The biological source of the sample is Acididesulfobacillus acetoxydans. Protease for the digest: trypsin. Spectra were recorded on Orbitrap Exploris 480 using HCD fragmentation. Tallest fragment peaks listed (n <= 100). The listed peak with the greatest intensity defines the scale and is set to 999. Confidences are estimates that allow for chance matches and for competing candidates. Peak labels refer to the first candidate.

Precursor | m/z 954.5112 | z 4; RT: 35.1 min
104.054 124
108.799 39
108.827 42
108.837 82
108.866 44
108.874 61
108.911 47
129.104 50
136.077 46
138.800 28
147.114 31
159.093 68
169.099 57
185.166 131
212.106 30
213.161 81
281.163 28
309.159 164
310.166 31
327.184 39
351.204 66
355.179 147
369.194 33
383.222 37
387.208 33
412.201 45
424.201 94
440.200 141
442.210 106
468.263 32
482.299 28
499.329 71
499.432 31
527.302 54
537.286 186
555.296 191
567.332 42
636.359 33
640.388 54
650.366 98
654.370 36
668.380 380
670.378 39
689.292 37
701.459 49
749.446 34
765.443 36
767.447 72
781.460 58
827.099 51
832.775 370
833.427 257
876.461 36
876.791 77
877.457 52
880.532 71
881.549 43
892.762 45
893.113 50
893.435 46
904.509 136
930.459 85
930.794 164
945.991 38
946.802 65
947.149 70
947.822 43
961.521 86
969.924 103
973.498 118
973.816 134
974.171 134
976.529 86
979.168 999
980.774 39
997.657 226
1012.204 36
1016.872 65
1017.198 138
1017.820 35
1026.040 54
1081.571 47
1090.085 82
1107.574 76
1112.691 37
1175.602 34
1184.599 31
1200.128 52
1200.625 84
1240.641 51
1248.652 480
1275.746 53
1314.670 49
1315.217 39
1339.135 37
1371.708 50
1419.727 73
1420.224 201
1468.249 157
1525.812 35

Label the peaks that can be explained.
104.054 imm. M; 129.104 y1-H2O; 136.077 imm. Y; 147.114 y1; 159.093 imm. W; 169.099 int PA; 185.166 a2; 212.106 int PN; 213.161 b2; 309.159 int PPN; 355.179 int PAW; 369.194 int WSI-H2O; 387.208 int WSI; 440.200 int PPNM; 442.210 int PAWS; 499.329 y9^2; 555.296 int PAWSI; 567.332 b5; 636.359 b6-H2O; 654.370 b6; 668.380 int PAWSIL; 689.292 int PGYQEN; 701.459 y6; 749.446 b7-H2O; 767.447 b7; 832.775 y22^3; 876.461 y23^3; 876.791 y23^3 M+1; 880.532 b8; 904.509 y16^2; 946.802 y25^3; 961.521 y17^2; 979.168 y26^3; 997.657 y9; 1016.872 y27^3; 1017.198 y27^3 M+1; 1026.040 y18^2; 1081.571 y19-NH3^2; 1090.085 y19^2; 1112.691 y10; 1200.128 y21^2; 1200.625 y21^2 M+1; 1248.652 y22^2; 1275.746 y11; 1419.727 y25^2; 1420.224 y25^2 M+1; 1468.249 y26^2

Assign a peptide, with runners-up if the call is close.
* IVPAWSILPPNMPGYQENPSGYKYDPAKAKELLK, 0.99

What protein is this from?
Heme-binding protein A (DEACI_2838, A0A8S0Y3K4), residues 353 to 386.